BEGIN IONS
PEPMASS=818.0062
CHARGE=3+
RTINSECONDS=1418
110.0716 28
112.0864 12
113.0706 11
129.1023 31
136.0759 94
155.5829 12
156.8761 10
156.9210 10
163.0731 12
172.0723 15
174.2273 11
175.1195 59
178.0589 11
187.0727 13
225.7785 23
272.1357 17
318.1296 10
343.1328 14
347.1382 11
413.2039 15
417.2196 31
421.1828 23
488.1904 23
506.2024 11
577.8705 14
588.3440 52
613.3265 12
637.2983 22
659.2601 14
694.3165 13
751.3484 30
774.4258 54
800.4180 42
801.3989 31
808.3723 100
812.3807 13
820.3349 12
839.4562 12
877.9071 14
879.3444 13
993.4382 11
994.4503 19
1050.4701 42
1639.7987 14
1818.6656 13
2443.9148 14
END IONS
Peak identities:
R-NH3 immonium 112.0864
Y immonium 136.0759
b3 172.0723
y1 175.1195
y4 417.2196
b7-H2O 488.1904
b7 506.2024
y6 637.2983
b10-H2O 659.2601
y7 694.3165
y8 751.3484
y9 808.3723
b12-H2O 879.3444
y11 993.4382
y12 1050.4701
Proposed peptides:
1. GGGGGYGGGGGYGGGGGGYGGQGGGGYGGQR	highly likely
Formula: C100H138N36O38
Backbone bonds with an ion: 10 of 30
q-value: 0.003
Protein: Single-stranded nucleic acid binding protein (whGRP-1, A0A9R1HCP3)
Taxon: Triticum aestivum
Order not shown by the fragments: G4-G7, G8-Y19, G21-Q22, G26-Y27, G28-Q30

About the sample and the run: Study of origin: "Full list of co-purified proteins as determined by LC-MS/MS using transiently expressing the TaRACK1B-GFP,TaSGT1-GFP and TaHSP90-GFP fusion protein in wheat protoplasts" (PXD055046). Organism: Triticum aestivum. Sample details: material: protoplasts; genotype: transient expression of TaSGT1-GFP; treatment: bait TaSGT1-GFP; time: 16 h after transfection; extract: immunoprecipitation eluate. Digestion: trypsin. Fragmentation by HCD.